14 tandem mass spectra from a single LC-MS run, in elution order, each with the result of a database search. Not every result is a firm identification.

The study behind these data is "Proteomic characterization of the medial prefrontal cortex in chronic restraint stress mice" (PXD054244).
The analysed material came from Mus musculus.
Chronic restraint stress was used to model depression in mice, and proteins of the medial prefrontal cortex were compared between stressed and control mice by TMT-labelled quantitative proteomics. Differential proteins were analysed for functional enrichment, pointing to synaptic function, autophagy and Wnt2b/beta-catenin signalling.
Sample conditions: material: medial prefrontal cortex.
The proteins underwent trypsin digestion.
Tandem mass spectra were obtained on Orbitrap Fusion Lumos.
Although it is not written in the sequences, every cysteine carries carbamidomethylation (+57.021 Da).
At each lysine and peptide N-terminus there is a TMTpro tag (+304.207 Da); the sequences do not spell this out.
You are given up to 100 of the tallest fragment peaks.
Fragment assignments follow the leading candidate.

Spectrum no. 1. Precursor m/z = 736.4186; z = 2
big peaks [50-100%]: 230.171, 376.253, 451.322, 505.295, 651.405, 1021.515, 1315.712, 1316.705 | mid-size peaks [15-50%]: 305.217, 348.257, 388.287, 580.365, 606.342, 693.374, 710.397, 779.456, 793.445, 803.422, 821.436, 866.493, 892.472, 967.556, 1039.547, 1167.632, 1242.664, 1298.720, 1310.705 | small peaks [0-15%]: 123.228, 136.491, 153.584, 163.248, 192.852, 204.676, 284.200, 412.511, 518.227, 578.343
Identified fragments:
y1+ +K	451.322
y2+ +E	580.365
y3+ +A	651.405
y4+ +Q	779.456
y5+ +S	866.493
b1+ +A	376.253
b2+ +E	505.295
b3+ +T	606.342
b4+ +S	693.374
b5+ +Q	821.436
b6+ +A	892.472
b7+ +E	1021.515
b5-H2O+	803.422
a1+	348.257
a3+	578.343
a5+	793.445
intact tag	305.217
Call: AETSQAEK (0.99)
Calculated mass: 1470.8175 Da
Explained intensity: 56%
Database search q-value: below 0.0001
Neutral mass: 1470.823 Da

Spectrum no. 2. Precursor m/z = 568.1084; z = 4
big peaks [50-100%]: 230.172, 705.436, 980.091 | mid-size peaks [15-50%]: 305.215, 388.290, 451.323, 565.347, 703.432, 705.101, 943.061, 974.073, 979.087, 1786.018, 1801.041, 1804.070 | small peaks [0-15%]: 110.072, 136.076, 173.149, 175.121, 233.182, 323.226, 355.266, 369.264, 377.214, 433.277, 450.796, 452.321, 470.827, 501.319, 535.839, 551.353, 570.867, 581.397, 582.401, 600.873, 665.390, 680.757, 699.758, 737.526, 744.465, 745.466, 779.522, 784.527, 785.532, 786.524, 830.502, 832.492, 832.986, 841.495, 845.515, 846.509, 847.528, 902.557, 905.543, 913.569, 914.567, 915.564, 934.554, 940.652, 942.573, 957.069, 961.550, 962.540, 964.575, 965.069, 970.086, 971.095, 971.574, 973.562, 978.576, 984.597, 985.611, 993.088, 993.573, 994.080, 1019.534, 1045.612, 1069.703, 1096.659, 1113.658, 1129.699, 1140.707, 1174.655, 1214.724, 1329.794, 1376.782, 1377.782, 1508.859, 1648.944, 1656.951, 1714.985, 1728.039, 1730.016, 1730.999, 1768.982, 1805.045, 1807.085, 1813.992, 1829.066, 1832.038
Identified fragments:
y1+ +K	451.323
y3+ +GK	940.652
y3++	470.827
y4+ +E	1069.703
y5+ +A	1140.707
y5++	570.867
b1+ +K	737.526
b1++	369.264
b2++ +Y	450.796
b3++ +T	501.319
b4+ +Q	1129.699
b4++	565.347
b5++ +A	600.873
b6+ +E	1329.794
b6++	665.390
b3-NH3+	984.597
immonium Y	136.076
intact tag	305.215
Call: KYTQAEGKK (0.90)
Calculated mass: 2268.3948 Da
Explained intensity: 15%
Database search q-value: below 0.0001
Neutral mass: 2268.404 Da

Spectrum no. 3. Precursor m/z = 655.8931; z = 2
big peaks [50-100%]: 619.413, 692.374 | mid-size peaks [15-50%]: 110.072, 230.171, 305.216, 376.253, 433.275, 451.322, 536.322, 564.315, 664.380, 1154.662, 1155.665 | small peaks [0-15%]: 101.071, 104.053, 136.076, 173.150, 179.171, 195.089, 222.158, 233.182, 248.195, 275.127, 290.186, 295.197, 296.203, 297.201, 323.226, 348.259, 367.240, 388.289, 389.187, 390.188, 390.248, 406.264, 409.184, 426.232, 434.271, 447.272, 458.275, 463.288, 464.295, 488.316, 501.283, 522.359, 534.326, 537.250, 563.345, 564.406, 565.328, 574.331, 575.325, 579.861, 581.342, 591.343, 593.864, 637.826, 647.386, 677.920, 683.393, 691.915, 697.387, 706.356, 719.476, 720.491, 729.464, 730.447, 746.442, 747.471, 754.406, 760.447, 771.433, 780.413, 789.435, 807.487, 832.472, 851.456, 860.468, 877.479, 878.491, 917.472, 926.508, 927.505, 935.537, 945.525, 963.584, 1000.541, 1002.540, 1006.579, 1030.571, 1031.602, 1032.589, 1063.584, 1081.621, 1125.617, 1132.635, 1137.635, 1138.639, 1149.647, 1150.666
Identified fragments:
y1+ +K	451.322
y2+ +A	522.359
y3+ +P	619.413
y4+ +Q	747.471
y6+ +GM	935.537
b1+ +A	376.253
b2+ +G	433.275
b3+ +M	564.315
b4+ +Q	692.374
b5+ +P	789.435
b6+ +A	860.468
y4-H2O+	729.464
y4-NH3+	730.447
a1+	348.259
a3+	536.322
a4+	664.380
a6+	832.472
parent-NH3++	647.386
immonium Q	101.071
immonium M	104.053
intact tag	305.216
Call: AGMQPAK (0.99)
Calculated mass: 1309.7673 Da
Explained intensity: 52%
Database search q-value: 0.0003
Neutral mass: 1309.772 Da

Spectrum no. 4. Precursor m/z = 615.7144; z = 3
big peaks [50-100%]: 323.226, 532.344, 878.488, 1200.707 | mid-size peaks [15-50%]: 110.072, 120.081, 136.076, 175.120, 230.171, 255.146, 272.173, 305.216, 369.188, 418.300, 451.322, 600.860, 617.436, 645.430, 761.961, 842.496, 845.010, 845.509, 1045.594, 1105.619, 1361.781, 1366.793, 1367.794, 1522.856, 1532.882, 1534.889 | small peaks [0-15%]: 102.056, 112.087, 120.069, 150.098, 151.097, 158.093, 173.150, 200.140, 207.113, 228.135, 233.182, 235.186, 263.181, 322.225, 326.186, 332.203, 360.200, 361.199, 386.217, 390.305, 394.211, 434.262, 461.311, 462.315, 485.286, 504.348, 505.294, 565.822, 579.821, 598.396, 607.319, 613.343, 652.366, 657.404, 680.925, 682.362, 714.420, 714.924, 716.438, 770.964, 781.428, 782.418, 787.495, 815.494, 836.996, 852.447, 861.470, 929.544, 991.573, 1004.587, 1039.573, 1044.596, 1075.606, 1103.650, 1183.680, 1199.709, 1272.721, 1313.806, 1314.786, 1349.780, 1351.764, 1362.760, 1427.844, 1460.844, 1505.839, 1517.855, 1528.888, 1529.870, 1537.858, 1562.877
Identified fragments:
y1+ +K	451.322
y3+ +PP	645.430
y8+	1313.806
y8++	657.404
b1+ +R	461.311
b2+ +A	532.344
b6+	1044.596
b7+ +R	1200.707
b7++	600.860
y9-NH3+	1367.794
b5-H2O+	929.544
b7-NH3+	1183.680
a2+	504.348
immonium R-NH3	112.087
intact tag	305.216
Call: RARCVPRPPK (0.75)
Neutral mass: 1844.121 Da

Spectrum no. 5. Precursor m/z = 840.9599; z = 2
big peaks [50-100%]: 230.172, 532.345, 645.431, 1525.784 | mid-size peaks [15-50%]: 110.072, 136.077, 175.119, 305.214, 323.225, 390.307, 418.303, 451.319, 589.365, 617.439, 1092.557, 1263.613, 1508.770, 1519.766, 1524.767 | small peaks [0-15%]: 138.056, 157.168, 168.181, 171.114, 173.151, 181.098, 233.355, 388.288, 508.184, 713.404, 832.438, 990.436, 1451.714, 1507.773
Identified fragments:
y1+ +R	175.119
y7+	832.438
y9+ +PY	1092.557
y11+ +GN	1263.613
b1+ +L	418.303
b3+ +GN	589.365
a1+	390.307
immonium Y	136.077
intact tag	305.214
Call: LGNPYCSPTLVR (0.90)
Calculated mass: 1679.8990 Da
Explained intensity: 31%
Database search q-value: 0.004
Neutral mass: 1679.905 Da

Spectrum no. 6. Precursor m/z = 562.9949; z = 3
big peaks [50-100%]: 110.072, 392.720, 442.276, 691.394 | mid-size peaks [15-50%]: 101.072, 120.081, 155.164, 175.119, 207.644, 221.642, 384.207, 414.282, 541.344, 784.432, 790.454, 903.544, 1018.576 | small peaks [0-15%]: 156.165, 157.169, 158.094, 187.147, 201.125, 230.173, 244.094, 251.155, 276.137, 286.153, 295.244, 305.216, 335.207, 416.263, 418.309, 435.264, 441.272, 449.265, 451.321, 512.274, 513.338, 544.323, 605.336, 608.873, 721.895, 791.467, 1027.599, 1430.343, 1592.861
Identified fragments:
y1+ +R	175.119
y3+ +LQ	416.263
y4+ +Q	544.323
y5+ +F	691.394
y6+ +V	790.454
y7+ +I	903.544
y8+ +D	1018.576
b1+ +H	442.276
b1++	221.642
b2+ +V	541.344
b3++ +Q	335.207
b4+ +D	784.432
b4++	392.720
b5++ +I	449.265
y1-NH3+	158.094
y2-NH3+	286.153
b4-NH3++	384.207
a1+	414.282
int(QD)	244.094
int(FQ)	276.137
immonium Q	101.072
immonium H	110.072
immonium F	120.081
intact tag	305.216
Call: HVQDIVFQLQR (0.99)
Calculated mass: 1685.9538 Da
Explained intensity: 77%
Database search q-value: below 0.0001
Neutral mass: 1685.963 Da

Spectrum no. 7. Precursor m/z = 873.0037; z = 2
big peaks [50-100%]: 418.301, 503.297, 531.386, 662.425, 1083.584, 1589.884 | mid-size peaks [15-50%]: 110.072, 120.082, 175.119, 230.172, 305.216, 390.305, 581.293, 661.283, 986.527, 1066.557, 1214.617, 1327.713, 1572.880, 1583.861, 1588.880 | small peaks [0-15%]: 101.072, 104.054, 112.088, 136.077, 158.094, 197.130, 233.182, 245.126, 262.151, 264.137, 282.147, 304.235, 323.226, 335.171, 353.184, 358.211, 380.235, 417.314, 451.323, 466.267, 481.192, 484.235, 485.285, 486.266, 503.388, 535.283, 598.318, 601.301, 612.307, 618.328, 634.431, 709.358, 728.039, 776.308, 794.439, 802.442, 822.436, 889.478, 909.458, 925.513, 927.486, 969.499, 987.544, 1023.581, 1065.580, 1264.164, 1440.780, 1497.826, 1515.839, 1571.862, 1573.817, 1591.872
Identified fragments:
y1+ +R	175.119
y2+ +S	262.151
y4+ +QL	503.297
y5+ +D	618.328
y7+ +AL	802.442
y8+ +S	889.478
y9+ +P	986.527
y10+ +P	1083.584
y11+ +M	1214.617
y12+ +I	1327.713
b1+ +I	418.301
b2+ +I	531.386
b3+ +M	662.425
y1-NH3+	158.094
y2-NH3+	245.126
y3-NH3+	358.211
y4-H2O+	485.285
y4-NH3+	486.266
y5-NH3+	601.301
y9-NH3+	969.499
y10-H2O+	1065.580
y10-NH3+	1066.557
a1+	390.305
a2+	503.388
a3+	634.431
int(PPS-H2O)	264.137
int(PPS)	282.147
int(PPSA)	353.184
int(PPSAL)	466.267
int(PPSALD)	581.293
immonium Q	101.072
immonium M	104.054
immonium R-NH3	112.088
intact tag	305.216
Call: IIMPPSALDQLSR (0.99)
Calculated mass: 1743.9878 Da
Explained intensity: 66%
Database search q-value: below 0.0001
Neutral mass: 1743.993 Da

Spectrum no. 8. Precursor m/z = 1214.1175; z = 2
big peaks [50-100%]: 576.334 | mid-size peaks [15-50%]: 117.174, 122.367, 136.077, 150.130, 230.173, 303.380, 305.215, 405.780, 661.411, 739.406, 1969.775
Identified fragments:
y5+	661.411
b3+ +VGD	576.334
b4+ +Y	739.406
immonium Y	136.077
intact tag	305.215
Call: VGDYVYFENSSSNPYLIR (0.60)
Neutral mass: 2426.220 Da

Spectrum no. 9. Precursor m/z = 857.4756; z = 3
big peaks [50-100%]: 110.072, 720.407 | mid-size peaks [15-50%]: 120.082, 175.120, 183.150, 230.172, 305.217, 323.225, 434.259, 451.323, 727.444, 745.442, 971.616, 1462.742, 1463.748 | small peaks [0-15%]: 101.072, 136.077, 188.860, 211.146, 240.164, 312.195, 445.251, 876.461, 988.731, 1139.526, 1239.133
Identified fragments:
y1+ +R	175.120
y6+	720.407
y10+	1139.526
y13+ +PLL	1462.742
b1+ +E	434.259
b4+ +PLT	745.442
b6+ +II	971.616
int(PL-CO)	183.150
int(PL)	211.146
int(PLT)	312.195
immonium H	110.072
immonium Y	136.077
intact tag	305.217
y13+ M+1	1463.748
Call: EPLTIIHPLLGCSDPYALTR (0.90)
Calculated mass: 2569.3899 Da
Explained intensity: 66%
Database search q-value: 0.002
Neutral mass: 2569.405 Da

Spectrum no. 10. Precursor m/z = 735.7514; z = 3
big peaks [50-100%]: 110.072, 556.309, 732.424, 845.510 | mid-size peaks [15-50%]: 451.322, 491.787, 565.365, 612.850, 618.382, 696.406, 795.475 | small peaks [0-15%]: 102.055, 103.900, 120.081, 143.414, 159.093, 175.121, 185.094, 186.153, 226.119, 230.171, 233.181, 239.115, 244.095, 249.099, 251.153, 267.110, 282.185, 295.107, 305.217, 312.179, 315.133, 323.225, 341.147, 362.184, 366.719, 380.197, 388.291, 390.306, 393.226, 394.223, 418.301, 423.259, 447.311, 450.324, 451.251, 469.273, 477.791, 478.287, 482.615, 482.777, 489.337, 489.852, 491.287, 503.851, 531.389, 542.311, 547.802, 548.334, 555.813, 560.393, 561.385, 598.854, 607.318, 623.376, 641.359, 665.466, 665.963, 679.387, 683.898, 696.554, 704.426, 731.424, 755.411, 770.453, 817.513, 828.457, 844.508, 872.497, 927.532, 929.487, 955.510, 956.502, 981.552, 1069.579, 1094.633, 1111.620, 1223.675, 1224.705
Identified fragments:
y1+ +K	451.322
y2+ +N	565.365
y3+ +M	696.406
y4+ +V	795.475
y5+ +W	981.552
y5++	491.287
y6+ +L	1094.633
y7+ +E	1223.675
b1+ +L	418.301
b2+ +A	489.337
b3+ +E	618.382
b4+ +N	732.424
b5+ +I	845.510
b6++ +H	491.787
b7+ +E	1111.620
b7++	556.309
b8+ +L	1224.705
b8++	612.850
y2-NH3+	548.334
y3-NH3+	679.387
b6-H2O++	482.777
b7-NH3++	547.802
a1+	390.306
a4+	704.426
a5+	817.513
int(HE-CO)	239.115
int(EN)	244.095
int(HE-H2O)	249.099
int(IH)	251.153
int(HE)	267.110
int(AEN)	315.133
int(IHE-H2O)	362.184
int(IHE)	380.197
immonium E	102.055
immonium H	110.072
immonium W	159.093
intact tag	305.217
Call: LAENIHELWVMNK (0.99)
Calculated mass: 2204.2273 Da
Explained intensity: 78%
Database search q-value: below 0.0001
Neutral mass: 2204.232 Da

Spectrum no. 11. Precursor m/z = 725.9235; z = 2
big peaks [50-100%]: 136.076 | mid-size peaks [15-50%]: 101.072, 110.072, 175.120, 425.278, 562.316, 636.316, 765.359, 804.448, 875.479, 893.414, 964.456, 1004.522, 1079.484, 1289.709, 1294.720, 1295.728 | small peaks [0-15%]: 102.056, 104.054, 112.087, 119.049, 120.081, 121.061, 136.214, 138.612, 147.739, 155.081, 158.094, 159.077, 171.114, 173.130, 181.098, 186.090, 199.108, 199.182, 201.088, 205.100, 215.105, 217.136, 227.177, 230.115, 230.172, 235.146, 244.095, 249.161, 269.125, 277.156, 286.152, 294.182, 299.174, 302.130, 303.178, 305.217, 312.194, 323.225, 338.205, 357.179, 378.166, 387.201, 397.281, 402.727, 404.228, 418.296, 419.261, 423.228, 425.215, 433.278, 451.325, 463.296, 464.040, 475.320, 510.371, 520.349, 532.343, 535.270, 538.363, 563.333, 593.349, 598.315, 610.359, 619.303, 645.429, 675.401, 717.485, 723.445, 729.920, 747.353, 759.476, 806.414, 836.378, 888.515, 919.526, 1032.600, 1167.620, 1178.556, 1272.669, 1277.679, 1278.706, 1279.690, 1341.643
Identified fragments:
y1+ +R	175.120
y2+ +Q	303.178
y4+ +LF	563.333
y6+ +NE	806.414
y8+ +IL	1032.600
b1+ +N	419.261
b2+ +I	532.343
b3+ +L	645.429
b4+ +N	759.476
b5+ +E	888.515
y1-NH3+	158.094
y2-NH3+	286.152
immonium Q	101.072
immonium E	102.056
immonium R-NH3	112.087
immonium F	120.081
intact tag	305.217
Call: NILNELFQR (0.90)
Calculated mass: 1449.8265 Da
Explained intensity: 17%
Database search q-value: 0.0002
Neutral mass: 1449.832 Da

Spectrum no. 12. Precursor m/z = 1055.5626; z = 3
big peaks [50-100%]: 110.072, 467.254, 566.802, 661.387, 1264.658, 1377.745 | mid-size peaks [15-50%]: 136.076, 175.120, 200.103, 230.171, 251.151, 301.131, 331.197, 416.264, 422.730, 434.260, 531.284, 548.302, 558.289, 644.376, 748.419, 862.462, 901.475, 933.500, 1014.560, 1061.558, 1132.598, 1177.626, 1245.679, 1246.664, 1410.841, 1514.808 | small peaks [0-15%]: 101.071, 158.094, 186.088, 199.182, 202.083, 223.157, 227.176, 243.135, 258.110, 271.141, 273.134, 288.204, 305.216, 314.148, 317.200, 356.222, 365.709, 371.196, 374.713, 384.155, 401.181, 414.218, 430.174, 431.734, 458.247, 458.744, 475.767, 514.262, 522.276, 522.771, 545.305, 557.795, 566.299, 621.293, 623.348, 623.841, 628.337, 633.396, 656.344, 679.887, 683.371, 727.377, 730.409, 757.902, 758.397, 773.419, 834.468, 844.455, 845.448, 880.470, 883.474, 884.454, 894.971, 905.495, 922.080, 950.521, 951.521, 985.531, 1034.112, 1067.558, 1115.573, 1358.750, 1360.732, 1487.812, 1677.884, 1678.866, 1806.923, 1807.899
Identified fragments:
y1+ +R	175.120
y2+ +L	288.204
y3+ +Q	416.264
y4+ +E	545.305
y5+ +V	644.376
y6+ +E	773.419
y7+ +Q	901.475
y8+ +L	1014.560
y9+ +Y	1177.626
y10+ +S	1264.658
y11+ +L	1377.745
y12+ +H	1514.808
y12++	757.902
y14+ +EY	1806.923
b1+ +E	434.260
b2+ +N	548.302
b3+ +I	661.387
b4+ +S	748.419
b5+ +N	862.462
b6+ +A	933.500
b7+ +Q	1061.558
b8+ +A	1132.598
b9+ +L	1245.679
b11+ +LE	1487.812
y1-NH3+	158.094
y7-H2O+	883.474
y7-NH3+	884.454
b4-H2O+	730.409
b5-H2O+	844.455
b8-NH3+	1115.573
b15-H2O++	985.531
a3+	633.396
a5+	834.468
int(NA)	186.088
int(LL-CO)	199.182
int(AQ)	200.103
int(SN)	202.083
int(HL-CO)	223.157
int(LL)	227.176
int(LE)	243.135
int(HL)	251.151
int(QE)	258.110
int(AQA)	271.141
int(YH-CO)	273.134
int(YH)	301.131
int(NAQ)	314.148
int(LLE)	356.222
int(LQE)	371.196
int(SNAQ)	401.181
int(YHL)	414.218
int(EYH)	430.174
immonium Q	101.071
immonium H	110.072
immonium Y	136.076
intact tag	305.216
y12++ M+1	758.397
Call: ENISNAQALLEYHLSYLQEVEQLR (0.99)
Calculated mass: 3163.6474 Da
Explained intensity: 68%
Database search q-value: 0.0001
Neutral mass: 3163.666 Da

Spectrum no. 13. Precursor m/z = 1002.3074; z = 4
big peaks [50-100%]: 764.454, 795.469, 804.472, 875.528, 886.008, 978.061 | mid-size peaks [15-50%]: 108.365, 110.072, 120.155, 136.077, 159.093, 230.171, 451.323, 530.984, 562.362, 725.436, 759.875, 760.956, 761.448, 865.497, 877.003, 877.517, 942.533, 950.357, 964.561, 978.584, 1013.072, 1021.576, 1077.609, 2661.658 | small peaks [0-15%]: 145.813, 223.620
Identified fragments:
y1+ +K	451.323
y4+ +PSE	764.454
y5+ +T	865.497
y6+ +V	964.561
b8++	725.436
b9++ +A	760.956
b10++ +S	804.472
b11++ +Y	886.008
b12++ +L	942.533
b13++ +A	978.061
b14++ +S	1021.576
y2-H2O+	562.362
b10-H2O++	795.469
b11-H2O++	877.003
b14-NH3++	1013.072
b15-NH3++	1077.609
immonium Y	136.077
immonium W	159.093
Call: KILGQEGDASYLASEISTWDGVIVTPSEK (0.90)
Calculated mass: 4005.1768 Da
Explained intensity: 71%
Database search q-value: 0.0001
Neutral mass: 4005.200 Da

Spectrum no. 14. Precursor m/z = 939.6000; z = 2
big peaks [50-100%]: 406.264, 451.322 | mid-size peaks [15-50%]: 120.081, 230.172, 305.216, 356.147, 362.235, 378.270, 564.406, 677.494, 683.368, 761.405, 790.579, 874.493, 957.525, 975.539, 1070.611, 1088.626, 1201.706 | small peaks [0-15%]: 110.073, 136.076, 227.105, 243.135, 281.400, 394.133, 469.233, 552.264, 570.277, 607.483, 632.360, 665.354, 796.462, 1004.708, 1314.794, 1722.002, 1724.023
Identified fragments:
y1+ +K	451.322
y2+ +I	564.406
y3+ +L	677.494
y4+ +L	790.579
y6+ +TL	1004.708
b1+ +T	406.264
b3+ +PE	632.360
b4+ +E	761.405
b5+ +L	874.493
b6+ +T	975.539
b7+ +L	1088.626
b8+ +L	1201.706
b9+ +L	1314.794
b6-H2O+	957.525
b7-H2O+	1070.611
a1+	378.270
int(PE)	227.105
int(EL)	243.135
int(PEE)	356.147
int(PEEL)	469.233
int(PEELT)	570.277
int(PEELTL)	683.368
intact tag	305.216
Call: TPEELTLLLIK (0.99)
Calculated mass: 1877.1734 Da
Explained intensity: 77%
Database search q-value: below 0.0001
Neutral mass: 1877.185 Da